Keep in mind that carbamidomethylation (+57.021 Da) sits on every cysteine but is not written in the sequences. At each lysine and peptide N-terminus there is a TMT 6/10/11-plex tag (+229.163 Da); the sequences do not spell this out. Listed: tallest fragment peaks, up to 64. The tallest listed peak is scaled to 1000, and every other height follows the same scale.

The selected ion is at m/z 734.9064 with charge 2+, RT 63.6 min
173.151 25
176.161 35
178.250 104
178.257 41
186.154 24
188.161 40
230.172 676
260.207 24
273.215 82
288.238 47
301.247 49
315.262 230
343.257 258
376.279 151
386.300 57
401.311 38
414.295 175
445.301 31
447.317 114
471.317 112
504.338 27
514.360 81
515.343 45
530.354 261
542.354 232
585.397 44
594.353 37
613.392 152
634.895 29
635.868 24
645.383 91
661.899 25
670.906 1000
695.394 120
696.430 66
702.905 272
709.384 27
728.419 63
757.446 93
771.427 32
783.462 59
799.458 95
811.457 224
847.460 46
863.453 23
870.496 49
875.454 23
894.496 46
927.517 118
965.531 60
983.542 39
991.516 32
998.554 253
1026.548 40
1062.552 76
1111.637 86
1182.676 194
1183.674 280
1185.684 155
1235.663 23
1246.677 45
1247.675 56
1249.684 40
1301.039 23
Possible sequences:
1. LAGAAM[Oxidation]DM[Oxidation]AK [0.99]
Elemental formula: C56[13C]8H111N13[15N]2O19S2 | Bond coverage: 9 of 9 | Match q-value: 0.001 | Neutral mass: 1467.798 Da
Ions assigned: 376.279 is y1 | 447.317 is y2 | 594.353 is y3 | 709.384 is y4 | 343.257 is b1 | 414.295 is b2 | 471.317 is b3 | 542.354 is b4 | 613.392 is b5 | 875.454 is b7 | 530.354 is y3-64 | 645.383 is y4-64 | 863.453 is y6-64 | 991.516 is y8-64 | 1062.552 is y9-64 | 696.430 is b6-64 | 811.457 is b7-64 | 315.262 is a1 | 386.300 is a2 | 514.360 is a4 | 585.397 is a5 | 847.460 is a7 | 702.905 is precursor-64(2+) | 230.172 is cleaved tag

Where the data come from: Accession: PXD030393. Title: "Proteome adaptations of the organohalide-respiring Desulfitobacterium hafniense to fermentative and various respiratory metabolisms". Taxonomy: Desulfitobacterium hafniense DCB-2. Cell pellets sonicated, SDS-solubilised, FASP digestion with Lys-C/trypsin, TMT10plex labelling, pooled, OFF-Gel fractionation into 12 fractions; nano RP C18 LC on Orbitrap Fusion Lumos, top-speed DDA with HCD. Digest: trypsin. The mass spectrometer used was Orbitrap Fusion Lumos, with HCD as the fragmentation method.